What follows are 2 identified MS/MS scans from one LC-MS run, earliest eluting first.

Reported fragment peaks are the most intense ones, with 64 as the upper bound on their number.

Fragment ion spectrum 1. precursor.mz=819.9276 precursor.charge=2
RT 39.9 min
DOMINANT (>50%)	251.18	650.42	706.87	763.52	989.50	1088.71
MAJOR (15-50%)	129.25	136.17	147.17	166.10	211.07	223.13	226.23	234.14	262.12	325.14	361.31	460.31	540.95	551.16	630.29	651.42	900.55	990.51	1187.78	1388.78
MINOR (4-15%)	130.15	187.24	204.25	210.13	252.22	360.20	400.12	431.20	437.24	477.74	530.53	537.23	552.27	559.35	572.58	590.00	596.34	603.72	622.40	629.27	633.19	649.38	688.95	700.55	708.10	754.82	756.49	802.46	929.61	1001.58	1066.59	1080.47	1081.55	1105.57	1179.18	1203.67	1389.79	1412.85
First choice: QLAM(ox)VMRYGVNGVGK
Confidence in the match: fairly high, 90%
Other possibilities: none in contention
Ions assigned:
* 147.17 = y1
* 204.25 = y2
* 360.20 = y4
* 630.29 = y7
* 1080.47 = y10
* 540.95 = y10^2
* 460.31 = b4
* 559.35 = b5
* 1066.59 = b9
* 129.25 = y1-H2O
* 187.24 = y2-NH3
* 136.17 = Imm-Y

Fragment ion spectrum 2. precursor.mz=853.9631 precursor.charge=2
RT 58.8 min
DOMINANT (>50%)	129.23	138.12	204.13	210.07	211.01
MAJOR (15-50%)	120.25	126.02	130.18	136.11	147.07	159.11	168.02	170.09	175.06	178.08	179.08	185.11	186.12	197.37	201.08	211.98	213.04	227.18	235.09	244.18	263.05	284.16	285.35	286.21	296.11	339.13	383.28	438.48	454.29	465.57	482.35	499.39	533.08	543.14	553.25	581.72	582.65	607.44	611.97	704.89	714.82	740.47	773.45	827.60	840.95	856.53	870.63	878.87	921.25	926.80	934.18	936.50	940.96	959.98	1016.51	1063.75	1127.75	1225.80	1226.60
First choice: WPVVVAEGEGQGPLIR
Confidence in the match: fairly high, 90%
Other possibilities: none in contention
Ions assigned:
* 175.06 = y1
* 740.47 = y7
* 1225.80 = y12
* 284.16 = b2
* 482.35 = b4
* 454.29 = a4
* 553.25 = a5
* 383.28 = b3 or y3-H2O
* 1226.60 = y12 13C

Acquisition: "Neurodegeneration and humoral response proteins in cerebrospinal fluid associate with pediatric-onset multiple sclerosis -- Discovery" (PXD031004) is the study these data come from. Species: Homo sapiens. Recorded for this sample: material: cerebrospinal fluid; time: first demyelinating attack. Proteins were cut into peptides with trypsin. The instrument in this experiment was Orbitrap Fusion. Fragments were measured at unit resolution, so match them within 0.5 m/z.